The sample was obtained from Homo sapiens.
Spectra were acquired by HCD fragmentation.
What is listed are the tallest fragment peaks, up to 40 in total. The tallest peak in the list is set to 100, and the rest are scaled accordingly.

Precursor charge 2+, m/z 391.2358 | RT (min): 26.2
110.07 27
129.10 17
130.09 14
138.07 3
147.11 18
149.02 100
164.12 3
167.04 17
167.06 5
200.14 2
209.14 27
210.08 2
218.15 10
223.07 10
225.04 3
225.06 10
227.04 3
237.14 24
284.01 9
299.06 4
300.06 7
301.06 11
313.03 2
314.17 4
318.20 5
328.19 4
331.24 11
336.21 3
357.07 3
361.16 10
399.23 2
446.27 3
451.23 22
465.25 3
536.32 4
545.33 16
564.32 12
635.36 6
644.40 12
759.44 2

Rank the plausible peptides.
HVVDLAK
Probability correct: 99%

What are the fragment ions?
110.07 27 imm H
129.10 17 y1-H2O
130.09 14 y1-NH3
138.07 3 unassigned
147.11 18 y1
149.02 100 unassigned
164.12 3 unassigned
167.04 17 unassigned
167.06 5 unassigned
200.14 2 y2-H2O
209.14 27 a2
210.08 2 unassigned
218.15 10 y2
223.07 10 unassigned
225.04 3 unassigned
225.06 10 unassigned
227.04 3 unassigned
237.14 24 b2
284.01 9 unassigned
299.06 4 unassigned
300.06 7 unassigned
301.06 11 unassigned
313.03 2 unassigned
314.17 4 int(VVD)
318.20 5 b3-H2O
328.19 4 int(VDL)
331.24 11 y3
336.21 3 b3
357.07 3 unassigned
361.16 10 unassigned
399.23 2 int(VDLA)
446.27 3 y4
451.23 22 b4
465.25 3 unassigned
536.32 4 a5
545.33 16 y5
564.32 12 b5
635.36 6 b6
644.40 12 y6
759.44 2 unassigned

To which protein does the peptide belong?
UDP-glucose 4-epimerase (GALE, Q14376), residues 243 to 249.

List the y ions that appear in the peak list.
y1, y2, y3, y4, y5 and y6.